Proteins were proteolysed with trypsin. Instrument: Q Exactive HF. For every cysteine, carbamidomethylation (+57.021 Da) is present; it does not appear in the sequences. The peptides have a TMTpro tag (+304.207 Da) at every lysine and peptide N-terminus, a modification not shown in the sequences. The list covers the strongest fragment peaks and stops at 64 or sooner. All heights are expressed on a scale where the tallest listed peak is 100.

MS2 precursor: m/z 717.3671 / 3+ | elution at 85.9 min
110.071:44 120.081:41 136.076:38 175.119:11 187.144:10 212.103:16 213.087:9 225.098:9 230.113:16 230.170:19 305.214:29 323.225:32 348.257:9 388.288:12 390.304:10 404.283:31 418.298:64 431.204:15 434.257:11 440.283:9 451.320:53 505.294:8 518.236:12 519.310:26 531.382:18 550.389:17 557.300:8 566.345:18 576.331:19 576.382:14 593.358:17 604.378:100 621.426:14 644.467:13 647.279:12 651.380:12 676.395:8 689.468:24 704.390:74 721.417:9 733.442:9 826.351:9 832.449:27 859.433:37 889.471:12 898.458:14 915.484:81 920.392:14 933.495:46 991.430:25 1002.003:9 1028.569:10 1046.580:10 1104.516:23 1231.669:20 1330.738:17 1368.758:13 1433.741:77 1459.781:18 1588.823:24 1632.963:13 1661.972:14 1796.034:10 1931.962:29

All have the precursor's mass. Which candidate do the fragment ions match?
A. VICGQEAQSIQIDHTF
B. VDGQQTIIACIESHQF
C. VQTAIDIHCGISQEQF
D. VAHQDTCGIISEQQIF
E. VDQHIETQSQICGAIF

Answer: B (VDGQQTIIACIESHQF).

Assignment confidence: 0.99
Marked peaks: {"y3": 431.20, "y4": 518.24, "y5": 647.28, "y7": 920.39, "y8": 991.43, "y9": 1104.52, "b1": 404.28, "b2": 519.31, "b3": 576.33, "b4": 704.39, "b5": 832.45, "b6": 933.50, "b7": 1046.58, "b6-H2O": 915.48, "b7-H2O": 1028.57, "a4": 676.40, "immonium H": 110.07, "immonium F": 120.08, "cleaved tag": 305.21}